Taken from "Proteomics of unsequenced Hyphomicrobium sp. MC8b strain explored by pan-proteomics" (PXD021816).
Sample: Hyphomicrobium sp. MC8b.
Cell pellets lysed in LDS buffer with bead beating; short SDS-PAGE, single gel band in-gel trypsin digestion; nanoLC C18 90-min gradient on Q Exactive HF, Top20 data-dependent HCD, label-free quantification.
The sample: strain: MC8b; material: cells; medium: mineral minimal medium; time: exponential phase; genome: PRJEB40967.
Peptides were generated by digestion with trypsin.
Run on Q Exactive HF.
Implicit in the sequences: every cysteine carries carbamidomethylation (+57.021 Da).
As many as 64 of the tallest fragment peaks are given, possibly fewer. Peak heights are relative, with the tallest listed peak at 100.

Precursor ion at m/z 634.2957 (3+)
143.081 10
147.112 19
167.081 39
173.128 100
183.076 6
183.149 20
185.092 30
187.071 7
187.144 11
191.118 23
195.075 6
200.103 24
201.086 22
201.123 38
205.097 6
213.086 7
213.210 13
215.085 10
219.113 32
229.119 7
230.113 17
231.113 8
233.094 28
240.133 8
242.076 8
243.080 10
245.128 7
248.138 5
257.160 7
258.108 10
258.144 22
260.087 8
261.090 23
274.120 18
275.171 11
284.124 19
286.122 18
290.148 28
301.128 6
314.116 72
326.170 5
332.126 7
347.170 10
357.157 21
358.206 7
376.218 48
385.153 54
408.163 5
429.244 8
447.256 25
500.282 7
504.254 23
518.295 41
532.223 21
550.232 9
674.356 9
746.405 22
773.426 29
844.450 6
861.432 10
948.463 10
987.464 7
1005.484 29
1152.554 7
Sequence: EMAAFAQFGSDLDAATQK
Confidence: 99%
Modifications: none | Elemental formula: C82H125N21O29S | Precursor error: -1.1 ppm | Matched intensity: 63% | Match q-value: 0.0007 | Observed mass: 1899.865 Da | Stretches of unproven order: E1-M2, A4-F5, A6-Q7, L12-D13
Peak labels:
143.081 10 AA internal
147.112 19 y1
167.081 39 n/a
173.128 100 n/a
183.076 6 n/a
183.149 20 n/a
185.092 30 n/a
187.071 7 DA internal
187.144 11 n/a
191.118 23 AF-CO internal
195.075 6 n/a
200.103 24 AQ internal
201.086 22 n/a
201.123 38 DL-CO internal
205.097 6 FG internal
213.086 7 n/a
213.210 13 n/a
215.085 10 n/a
219.113 32 AF internal
229.119 7 DL internal
230.113 17 TQ internal
231.113 8 n/a
233.094 28 a2
240.133 8 n/a
242.076 8 GSD-H2O internal
243.080 10 b2-H2O
245.128 7 n/a
248.138 5 n/a
257.160 7 y2-H2O
258.108 10 DAA internal
258.144 22 y2-NH3
260.087 8 GSD internal
261.090 23 b2
274.120 18 MAA internal
275.171 11 y2
284.124 19 n/a
286.122 18 n/a
290.148 28 AAF internal
301.128 6 n/a
314.116 72 b3-H2O
326.170 5 n/a
332.126 7 b3
347.170 10 FAQ internal
357.157 21 n/a
358.206 7 y3-H2O
376.218 48 y3
385.153 54 b4-H2O
408.163 5 n/a
429.244 8 y4-H2O
447.256 25 y4
500.282 7 y5-H2O
504.254 23 n/a
518.295 41 y5
532.223 21 b5-H2O
550.232 9 b5
674.356 9 n/a
746.405 22 y7
773.426 29 n/a
844.450 6 n/a
861.432 10 y8
948.463 10 y9
987.464 7 y10-H2O
1005.484 29 y10
1152.554 7 y11